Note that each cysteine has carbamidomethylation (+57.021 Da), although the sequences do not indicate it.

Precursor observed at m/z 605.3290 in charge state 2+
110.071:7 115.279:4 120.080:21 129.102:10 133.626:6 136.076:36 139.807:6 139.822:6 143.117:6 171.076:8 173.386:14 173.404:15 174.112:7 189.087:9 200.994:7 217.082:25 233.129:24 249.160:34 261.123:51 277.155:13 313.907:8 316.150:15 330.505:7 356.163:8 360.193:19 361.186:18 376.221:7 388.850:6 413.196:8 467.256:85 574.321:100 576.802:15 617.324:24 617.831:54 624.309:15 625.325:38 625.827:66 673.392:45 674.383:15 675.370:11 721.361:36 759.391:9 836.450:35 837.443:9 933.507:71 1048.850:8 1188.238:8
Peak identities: 376.221 [y4+], 574.321 [y6+ +PT], 673.392 [y7+ +V], 836.450 [y8+ +Y], 933.507 [y9+ +P], 467.256 [y9++], 277.155 [b2+ +YL], 129.102 [y1-H2O+], 249.160 [a2+], 233.129 [internal PY-CO], 261.123 [internal PY], 360.193 [internal PYV], 136.076 [imm. Y]
Proposed peptides: {"YLPYVPTAGTK": "99%"}
Modifications: none
Theoretical neutral mass: 1208.6441 Da
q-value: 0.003
Precursor neutral mass: 1208.643 Da
Order not shown by the fragments: Y1-L2, P6-T7, A8-K11

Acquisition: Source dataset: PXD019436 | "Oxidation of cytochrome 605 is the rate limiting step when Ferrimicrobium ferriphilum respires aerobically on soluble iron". This one is from Ferrimicrobium acidiphilum DSM 19497. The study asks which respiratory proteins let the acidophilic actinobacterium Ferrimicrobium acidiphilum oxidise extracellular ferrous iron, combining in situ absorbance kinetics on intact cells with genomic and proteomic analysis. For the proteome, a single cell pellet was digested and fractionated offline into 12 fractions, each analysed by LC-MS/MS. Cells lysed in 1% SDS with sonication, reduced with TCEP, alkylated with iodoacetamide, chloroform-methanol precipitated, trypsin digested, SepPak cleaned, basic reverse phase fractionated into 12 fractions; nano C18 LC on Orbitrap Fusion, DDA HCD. Conditions of this sample: run type: fraction series; strain: DSM 19497; material: cells; fraction: basic reverse phase fraction 11. Digestion of the proteins employed trypsin. Mass spectrometer Orbitrap Fusion, fragmentation HCD.